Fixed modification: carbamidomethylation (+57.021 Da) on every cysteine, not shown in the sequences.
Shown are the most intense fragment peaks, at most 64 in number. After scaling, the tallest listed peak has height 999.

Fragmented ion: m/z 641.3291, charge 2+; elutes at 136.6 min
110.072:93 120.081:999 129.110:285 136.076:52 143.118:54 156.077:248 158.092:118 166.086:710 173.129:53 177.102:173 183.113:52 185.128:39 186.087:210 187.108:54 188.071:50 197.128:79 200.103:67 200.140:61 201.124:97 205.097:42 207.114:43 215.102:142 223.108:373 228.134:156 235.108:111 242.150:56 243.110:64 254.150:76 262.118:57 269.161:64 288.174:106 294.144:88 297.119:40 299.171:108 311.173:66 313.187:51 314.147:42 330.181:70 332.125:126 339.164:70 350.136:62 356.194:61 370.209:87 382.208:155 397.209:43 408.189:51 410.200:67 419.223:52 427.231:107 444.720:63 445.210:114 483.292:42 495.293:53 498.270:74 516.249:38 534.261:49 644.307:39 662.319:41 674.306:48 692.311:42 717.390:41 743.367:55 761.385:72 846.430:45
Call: VDFSLAGALNAGF
Chance of being right: 0.99
Elemental formula: C59H88N14O18 | Calculated mass: 1280.6401 Da | Precursor mass error: +2.8 ppm | Explained intensity: 47% | Bond coverage: 6 of 12 | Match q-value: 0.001 | Species: Homo sapiens | Measured neutral mass: 1280.644 Da | Peptide ends: one end was not made by the enzyme
Peak labels: 120.08 (imm. F) | 166.09 (y1) | 223.11 (y2) | 215.10 (b2) | 332.13 (int(DFS-H2O)) | 299.17 (int(ALN)) | 294.14 (y3) | 370.21 (int(ALNA)) | 761.39 (b8) | 200.10 (int(AGA)) | 243.11 (int(NAG)) | 350.14 (int(DFS)) | 356.19 (int(GALN)) | 242.15 (int(LAG)) | 743.37 (b8-H2O) | 187.11 (a2) | 408.19 (y4) | 313.19 (int(LAGA)) | 205.10 (y2-H2O)

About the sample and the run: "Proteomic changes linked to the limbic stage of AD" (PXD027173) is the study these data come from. The sample was obtained from Homo sapiens. Recorded for this sample: material: brain tissue, entorhinal cortex; clinical group: Alzheimer's disease (Braak stage III-IV); extract: NAS-d3 chemical acetylation, unenriched peptides (global proteome and acetylome). Digestion of the proteins employed trypsin. Recorded with HCD fragmentation (instrument: Q Exactive HF).